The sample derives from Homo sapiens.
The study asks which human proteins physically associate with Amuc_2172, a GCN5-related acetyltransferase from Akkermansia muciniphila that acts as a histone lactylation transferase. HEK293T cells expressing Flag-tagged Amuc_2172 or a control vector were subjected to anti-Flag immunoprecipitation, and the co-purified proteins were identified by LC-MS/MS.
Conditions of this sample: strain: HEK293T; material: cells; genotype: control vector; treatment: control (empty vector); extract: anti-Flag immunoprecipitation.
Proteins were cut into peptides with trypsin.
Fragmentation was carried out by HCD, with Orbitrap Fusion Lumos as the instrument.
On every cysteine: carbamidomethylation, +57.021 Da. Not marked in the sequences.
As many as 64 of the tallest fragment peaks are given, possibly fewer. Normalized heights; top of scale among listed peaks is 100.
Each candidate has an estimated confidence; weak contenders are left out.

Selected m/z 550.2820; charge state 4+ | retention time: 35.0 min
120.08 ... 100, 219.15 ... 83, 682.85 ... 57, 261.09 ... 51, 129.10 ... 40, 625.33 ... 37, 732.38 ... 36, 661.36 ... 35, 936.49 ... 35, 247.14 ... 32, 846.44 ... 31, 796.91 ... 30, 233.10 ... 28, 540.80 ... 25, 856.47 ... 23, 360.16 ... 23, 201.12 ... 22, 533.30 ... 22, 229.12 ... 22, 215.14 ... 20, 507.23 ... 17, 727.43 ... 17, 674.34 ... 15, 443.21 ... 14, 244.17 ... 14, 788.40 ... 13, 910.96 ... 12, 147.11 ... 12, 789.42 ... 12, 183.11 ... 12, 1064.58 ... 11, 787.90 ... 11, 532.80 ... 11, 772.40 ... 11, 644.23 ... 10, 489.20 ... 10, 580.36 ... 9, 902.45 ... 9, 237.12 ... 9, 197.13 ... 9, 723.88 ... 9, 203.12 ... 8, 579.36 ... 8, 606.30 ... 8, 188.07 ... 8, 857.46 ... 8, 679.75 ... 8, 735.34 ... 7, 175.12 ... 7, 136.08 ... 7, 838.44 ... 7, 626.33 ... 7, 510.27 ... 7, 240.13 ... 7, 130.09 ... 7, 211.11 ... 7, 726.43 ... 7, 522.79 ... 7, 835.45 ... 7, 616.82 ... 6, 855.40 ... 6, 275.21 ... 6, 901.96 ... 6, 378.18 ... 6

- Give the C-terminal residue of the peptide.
  The residue is lysine (K).

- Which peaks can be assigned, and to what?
  immonium F 120.08; y1-H2O 129.10; y1-NH3 130.09; y1 147.11; int. EV-CO 201.12; int. EV-H2O 211.11; a2 219.15; int. EV 229.12; int. ME-CO 233.10; b2 247.14; int. ME 261.09; y2 275.21; int. VME 360.16; b3 378.18; int. VEVD 443.21; int. MEVE 489.20; b4 507.23; y10²⁺ 532.80; y5 533.30; b5 606.30; y12-NH3²⁺ 616.82; y12²⁺ 625.33; y7 661.36; y13-NH3²⁺ 674.34; y13²⁺ 682.85; y14-NH3²⁺ 723.88; y14²⁺ 732.38; b6 735.34; y8-NH3 772.40; y15-H2O²⁺ 787.90; y15-H2O²⁺ M+1 788.40; y8 789.42; y15²⁺ 796.91; y16²⁺ 846.44; y17-H2O²⁺ 901.96; y17-NH3²⁺ 902.45; y17²⁺ 910.96; y9 936.49; y10 1064.58

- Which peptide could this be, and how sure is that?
  FVMEVEVDGQKFQGAGSNKK - probable

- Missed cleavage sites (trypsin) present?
  2, namely after K11 and K19.

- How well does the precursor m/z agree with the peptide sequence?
  Calc. m/z 550.2782, error +6.9 ppm.